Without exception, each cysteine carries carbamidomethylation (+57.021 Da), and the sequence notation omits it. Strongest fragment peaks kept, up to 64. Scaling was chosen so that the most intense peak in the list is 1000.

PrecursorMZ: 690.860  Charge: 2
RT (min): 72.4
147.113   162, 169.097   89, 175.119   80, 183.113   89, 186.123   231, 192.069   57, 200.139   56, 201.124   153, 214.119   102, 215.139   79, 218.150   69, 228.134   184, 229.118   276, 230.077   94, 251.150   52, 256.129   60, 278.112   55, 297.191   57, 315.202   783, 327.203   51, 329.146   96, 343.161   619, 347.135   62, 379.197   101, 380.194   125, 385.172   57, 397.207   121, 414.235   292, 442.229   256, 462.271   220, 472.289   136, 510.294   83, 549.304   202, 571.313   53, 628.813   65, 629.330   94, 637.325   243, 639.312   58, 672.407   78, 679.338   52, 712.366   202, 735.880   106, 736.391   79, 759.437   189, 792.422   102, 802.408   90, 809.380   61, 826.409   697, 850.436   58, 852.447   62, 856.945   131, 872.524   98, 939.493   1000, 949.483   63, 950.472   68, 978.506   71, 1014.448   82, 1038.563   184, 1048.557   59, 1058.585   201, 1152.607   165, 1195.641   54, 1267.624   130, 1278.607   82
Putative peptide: LDNVINYSFPAK (0.99)
Modified residues: none
Theoretical neutral mass: 1379.7085 Da
Bonds covered: 11 of 11
Protein: ATP-dependent RNA helicase DDX54 (DDX54, Q8TDD1)
Observed mass: 1379.705 Da
Stretches of unproven order: none
Fragment matches:
147.113  y1+
169.097  internal-PA
186.123  internal-NV-CO
200.139  y2-H2O+
201.124  a2+
214.119  internal-NV
218.150  y2+
228.134  internal-IN
229.118  b2+
230.077  internal-DN
278.112  internal-NY
297.191  y3-H2O+
315.202  y3+
327.203  internal-NVI
329.146  internal-DNV
343.161  b3+
414.235  a4+
442.229  b4+
462.271  y4+
549.304  y5+
712.366  y6+
809.380  y7-NH3+
826.409  y7+
939.493  y8+
1038.563  y9+
1152.607  y10+
1267.624  y11+

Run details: This sample is of Homo sapiens origin. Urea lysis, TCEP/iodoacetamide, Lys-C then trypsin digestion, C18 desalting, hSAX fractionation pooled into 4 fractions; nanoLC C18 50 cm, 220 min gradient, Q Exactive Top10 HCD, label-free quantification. The experiment used HCD for fragmentation.